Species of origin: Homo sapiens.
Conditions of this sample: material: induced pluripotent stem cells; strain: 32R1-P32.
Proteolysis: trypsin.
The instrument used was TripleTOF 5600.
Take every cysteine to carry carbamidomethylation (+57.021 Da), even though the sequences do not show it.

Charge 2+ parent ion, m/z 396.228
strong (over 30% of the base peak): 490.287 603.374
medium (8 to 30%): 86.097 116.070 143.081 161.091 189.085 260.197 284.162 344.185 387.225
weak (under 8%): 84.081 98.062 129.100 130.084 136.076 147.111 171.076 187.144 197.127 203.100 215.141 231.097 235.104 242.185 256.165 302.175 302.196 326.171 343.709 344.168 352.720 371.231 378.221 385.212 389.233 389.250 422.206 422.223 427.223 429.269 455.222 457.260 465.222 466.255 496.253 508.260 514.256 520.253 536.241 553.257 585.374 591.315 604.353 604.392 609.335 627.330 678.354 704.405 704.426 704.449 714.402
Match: STITEIK, probability 95%
Elemental formula: C34H62N8O13
Calculated monoisotopic mass: 790.4436 Da
Stretches of unproven order: none
Assignments: y1 147.111, y2 260.197, y3 389.233, y4 490.287, y5 603.374, y6 704.426, y6++ 352.720, b2 189.085, b3 302.175, y1-NH3 130.084, y2-H2O 242.185, y3-H2O 371.231, y6-H2O++ 343.709, b2-H2O 171.076, b3-H2O 284.162, b4-H2O 385.212, b5-H2O 514.256, b6-H2O 627.330, a2 161.091, precursor-H2O++ 387.225, int TI-CO 187.144, int TI-H2O 197.127, int TI 215.141, int TE 231.097, int ITE-H2O 326.171, int ITE 344.185, imm. K-NH3 84.081, imm. L/I 86.097